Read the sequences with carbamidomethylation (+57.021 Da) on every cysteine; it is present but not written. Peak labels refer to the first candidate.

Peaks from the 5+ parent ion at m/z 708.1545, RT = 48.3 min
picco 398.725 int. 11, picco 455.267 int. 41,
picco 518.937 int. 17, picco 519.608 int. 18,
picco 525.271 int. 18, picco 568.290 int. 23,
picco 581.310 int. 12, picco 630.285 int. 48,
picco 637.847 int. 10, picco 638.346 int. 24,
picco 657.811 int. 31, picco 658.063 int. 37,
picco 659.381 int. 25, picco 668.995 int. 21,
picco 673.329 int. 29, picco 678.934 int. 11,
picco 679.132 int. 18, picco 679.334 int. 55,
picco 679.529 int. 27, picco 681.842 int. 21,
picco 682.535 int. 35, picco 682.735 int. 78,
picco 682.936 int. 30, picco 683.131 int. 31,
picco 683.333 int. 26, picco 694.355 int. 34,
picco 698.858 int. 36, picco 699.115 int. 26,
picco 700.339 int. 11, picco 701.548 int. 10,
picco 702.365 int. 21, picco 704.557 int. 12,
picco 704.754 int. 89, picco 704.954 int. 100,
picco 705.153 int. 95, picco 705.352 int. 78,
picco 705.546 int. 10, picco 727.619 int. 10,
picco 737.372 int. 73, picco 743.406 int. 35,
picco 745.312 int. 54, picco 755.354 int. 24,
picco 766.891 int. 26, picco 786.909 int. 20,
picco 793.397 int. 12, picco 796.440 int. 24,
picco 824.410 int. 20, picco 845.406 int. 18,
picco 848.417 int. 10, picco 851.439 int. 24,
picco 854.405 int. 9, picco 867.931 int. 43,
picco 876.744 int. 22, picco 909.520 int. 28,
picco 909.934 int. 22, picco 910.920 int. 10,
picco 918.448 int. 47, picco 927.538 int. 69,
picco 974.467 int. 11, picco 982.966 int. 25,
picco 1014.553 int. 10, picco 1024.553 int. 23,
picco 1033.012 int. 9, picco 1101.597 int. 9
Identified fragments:
659.381 y5
796.440 y6 +H
398.725 y6^2
909.520 y7 +L
455.267 y7^2
1024.553 y8 +D
581.310 y9^2 +H
637.847 y10^2 +I
702.365 y11^2 +E
766.891 y12^2 +E
824.410 y13^2 +D
867.931 y14^2 +S
918.448 y15^2 +T
982.966 y16^2 +E
630.285 b6
745.312 b7 +D
673.329 b12^2
737.372 b13^2 +K
786.909 b14^2 +V
851.439 b15^2 +E
668.995 b18^3 +TSD
876.744 b23^3
909.934 y15-NH3^2
974.467 y16-NH3^2
704.557 precursor-H2O^5
704.754 precursor-NH3^5
704.954 precursor-NH3^5 isotope
705.153 precursor-NH3^5 2nd isotope
705.352 precursor-NH3^5 3rd isotope
Match: SAAREDDSIRPFKVETSDEEIHDLHQRIDK
Reliability: secure, 99%
Precursor error: +2.0 ppm
Bond coverage: 16 of 29
Protein's organism: Homo sapiens
Neutral mass: 3535.736 Da
Stretches of unproven order: S1-D6, S8-F12, Q26-K30

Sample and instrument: The sample is from Homo sapiens. The sample: strain: U2OS; extract: His10-SUMO-2 conjugate purification (denaturing). enzyme=trypsin. Fragmentation = HCD.